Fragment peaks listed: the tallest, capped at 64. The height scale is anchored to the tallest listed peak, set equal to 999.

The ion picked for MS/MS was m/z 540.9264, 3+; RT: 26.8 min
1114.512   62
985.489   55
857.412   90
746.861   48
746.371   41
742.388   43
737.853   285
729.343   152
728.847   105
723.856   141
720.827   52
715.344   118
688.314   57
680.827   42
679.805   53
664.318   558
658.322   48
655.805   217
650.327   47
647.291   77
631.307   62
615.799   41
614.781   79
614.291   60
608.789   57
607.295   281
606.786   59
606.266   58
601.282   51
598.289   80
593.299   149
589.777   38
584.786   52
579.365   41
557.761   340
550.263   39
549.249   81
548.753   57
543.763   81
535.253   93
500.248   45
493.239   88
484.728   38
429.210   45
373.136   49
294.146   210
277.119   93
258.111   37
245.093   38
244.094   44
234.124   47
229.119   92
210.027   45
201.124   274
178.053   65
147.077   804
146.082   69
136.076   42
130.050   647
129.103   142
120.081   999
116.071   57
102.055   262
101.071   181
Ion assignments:
- y1 +Q, 147.077
- y2 +F, 294.146
- b2 +DL, 229.119
- b4 +DR, 500.248
- b5 +N, 614.291
- b6 +K, 742.388
- b7 +D, 857.412
- b7 2+, 429.210
- b8 2+ +Q, 493.239
- b9 +E, 1114.512
- b9 2+, 557.761
- b10 2+ +V, 607.295
- b11 2+ +N, 664.318
- b12 2+ +F, 737.853
- y1-NH3, 130.050
- y2-NH3, 277.119
- y11-NH3 2+, 688.314
- b8-NH3 2+, 484.728
- b9-H2O 2+, 548.753
- b9-NH3 2+, 549.249
- b10-H2O 2+, 598.289
- b11-NH3 2+, 655.805
- b12-H2O 2+, 728.847
- b12-NH3 2+, 729.343
- a2, 201.124
- p-NH3 3+, 535.253
- DQ internal, 244.094
- QE internal, 258.111
- DQE internal, 373.136
- Q immonium, 101.071
- E immonium, 102.055
- F immonium, 120.081
Match: DLDRNKDQEVNFQ, confident
Modified residues: none | Precursor error: +2.1 ppm | Explained intensity: 76% | Bond coverage: 10 of 12 | From protein: Protein S100-A6 (S100A6, P06703) | Neutral mass: 1619.757 Da

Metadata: The sample derives from Homo sapiens. Recorded for this sample: genotype: wild type. The analysis was done without digesting the sample with a protease. What were the spectra measured on? Orbitrap Exploris 480.